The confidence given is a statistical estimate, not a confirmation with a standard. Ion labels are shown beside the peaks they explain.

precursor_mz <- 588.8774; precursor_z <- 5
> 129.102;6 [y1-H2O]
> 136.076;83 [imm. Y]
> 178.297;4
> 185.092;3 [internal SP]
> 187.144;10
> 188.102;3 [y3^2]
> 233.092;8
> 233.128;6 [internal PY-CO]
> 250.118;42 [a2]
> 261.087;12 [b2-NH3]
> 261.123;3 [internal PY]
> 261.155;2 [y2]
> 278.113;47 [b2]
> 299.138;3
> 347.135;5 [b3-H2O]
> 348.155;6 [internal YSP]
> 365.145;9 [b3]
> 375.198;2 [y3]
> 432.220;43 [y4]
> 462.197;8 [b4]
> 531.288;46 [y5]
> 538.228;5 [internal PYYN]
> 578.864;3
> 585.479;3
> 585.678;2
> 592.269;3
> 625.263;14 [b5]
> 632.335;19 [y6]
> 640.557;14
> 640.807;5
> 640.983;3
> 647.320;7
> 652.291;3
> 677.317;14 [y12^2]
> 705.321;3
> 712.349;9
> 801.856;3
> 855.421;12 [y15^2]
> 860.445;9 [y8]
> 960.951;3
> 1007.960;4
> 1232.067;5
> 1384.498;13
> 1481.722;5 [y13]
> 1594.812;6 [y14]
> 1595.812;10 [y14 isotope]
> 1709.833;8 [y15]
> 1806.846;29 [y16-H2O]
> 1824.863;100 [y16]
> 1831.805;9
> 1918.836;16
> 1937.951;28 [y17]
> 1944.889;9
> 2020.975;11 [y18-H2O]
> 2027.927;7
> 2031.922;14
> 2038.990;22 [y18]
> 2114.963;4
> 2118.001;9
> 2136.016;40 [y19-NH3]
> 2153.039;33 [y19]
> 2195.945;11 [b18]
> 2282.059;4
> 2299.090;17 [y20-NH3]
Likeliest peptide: NYSPYYNTIDDLKDQIVDLTVGNNK with a calcium ion in place of two protons (+37.947 Da) (unlocalised) (probable)
Protein: Keratin, type I cytoskeletal 9 (KRT9, P35527); Organism: Homo sapiens

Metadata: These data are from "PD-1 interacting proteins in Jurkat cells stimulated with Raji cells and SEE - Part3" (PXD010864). The biological material was derived from Homo sapiens. The sample: strain: Jurkat T cells with Raji B cells; material: cell lysate; extract: Strep-Tactin affinity purification of PD-1 complexes. Protease: trypsin. Which instrument? Orbitrap Fusion Lumos. Processing: isotope clusters collapsed and converted to charge 1; other peaks left as measured.